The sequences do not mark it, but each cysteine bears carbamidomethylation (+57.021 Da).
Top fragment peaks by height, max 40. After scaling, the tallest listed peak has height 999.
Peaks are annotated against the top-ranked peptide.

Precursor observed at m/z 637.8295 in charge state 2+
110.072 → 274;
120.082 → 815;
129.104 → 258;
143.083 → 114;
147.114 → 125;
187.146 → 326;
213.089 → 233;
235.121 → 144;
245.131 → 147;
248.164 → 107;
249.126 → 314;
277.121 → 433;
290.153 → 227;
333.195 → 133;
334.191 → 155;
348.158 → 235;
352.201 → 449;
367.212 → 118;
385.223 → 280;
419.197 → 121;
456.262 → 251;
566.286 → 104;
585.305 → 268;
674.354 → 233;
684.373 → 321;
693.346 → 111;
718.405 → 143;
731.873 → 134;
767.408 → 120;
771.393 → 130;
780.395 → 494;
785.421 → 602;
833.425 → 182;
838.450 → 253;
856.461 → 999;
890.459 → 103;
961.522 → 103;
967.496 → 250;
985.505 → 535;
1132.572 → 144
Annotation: 147.114 is y1; 248.164 is y2; 385.223 is y3; 456.262 is y4; 585.305 is y5; 684.373 is y6; 785.421 is y7; 856.461 is y8; 985.505 is y9; 1132.572 is y10; 143.083 is b2; 290.153 is b3; 419.197 is b4; 129.104 is y1-H2O; 367.212 is y3-H2O; 767.408 is y7-H2O; 838.450 is y8-H2O; 967.496 is y9-H2O; 249.126 is int(FE-CO); 277.121 is int(FE); 348.158 is int(AFE); 110.072 is imm. H; 120.082 is imm. F
First choice: AAFEATVEAHTK
P(correct): 99%
PTMs: none; Theoretical neutral mass: 1273.6303 Da; Mass error: +11.1 ppm; Intensity explained: 68%; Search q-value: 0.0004; Measured neutral mass: 1273.644 Da; Order not shown by the fragments: none

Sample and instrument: The digesting enzyme was trypsin. MS2 spectra: HCD, acquired on Orbitrap Fusion Lumos.